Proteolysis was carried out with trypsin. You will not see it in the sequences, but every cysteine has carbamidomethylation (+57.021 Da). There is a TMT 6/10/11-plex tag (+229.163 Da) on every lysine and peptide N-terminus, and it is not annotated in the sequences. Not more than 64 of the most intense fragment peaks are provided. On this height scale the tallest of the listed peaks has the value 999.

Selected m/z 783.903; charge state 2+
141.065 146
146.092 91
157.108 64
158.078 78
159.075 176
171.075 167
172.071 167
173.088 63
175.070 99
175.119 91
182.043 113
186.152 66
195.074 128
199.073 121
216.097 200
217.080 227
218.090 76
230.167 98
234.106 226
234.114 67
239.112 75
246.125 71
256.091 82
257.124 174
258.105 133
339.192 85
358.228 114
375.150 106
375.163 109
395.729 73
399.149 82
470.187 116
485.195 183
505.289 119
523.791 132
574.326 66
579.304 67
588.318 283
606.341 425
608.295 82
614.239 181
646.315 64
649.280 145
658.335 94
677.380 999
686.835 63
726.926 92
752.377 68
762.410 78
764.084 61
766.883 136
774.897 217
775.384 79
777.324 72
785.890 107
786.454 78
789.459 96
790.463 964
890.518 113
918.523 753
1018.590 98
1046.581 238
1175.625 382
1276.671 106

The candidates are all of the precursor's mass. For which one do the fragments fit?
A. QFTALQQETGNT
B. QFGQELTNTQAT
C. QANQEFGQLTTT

QFTALQQETGNT, labeled A. Matched b and y ions per candidate: 10 for A, 2 for B and 1 for C.

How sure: 0.99
Peak assignments:
mz,ion
141.07,int TG-H2O
159.08,int TG
172.07,int GN
216.10,y2-H2O
217.08,y2-NH3
234.11,y2
257.12,int QQ
358.23,b1
375.15,y4-NH3
606.34,b3
649.28,y6
677.38,b4
774.90,precursor-H2O++
775.38,precursor-NH3++
790.46,b5
918.52,b6
1018.59,a7
1046.58,b7
1175.63,b8
1276.67,b9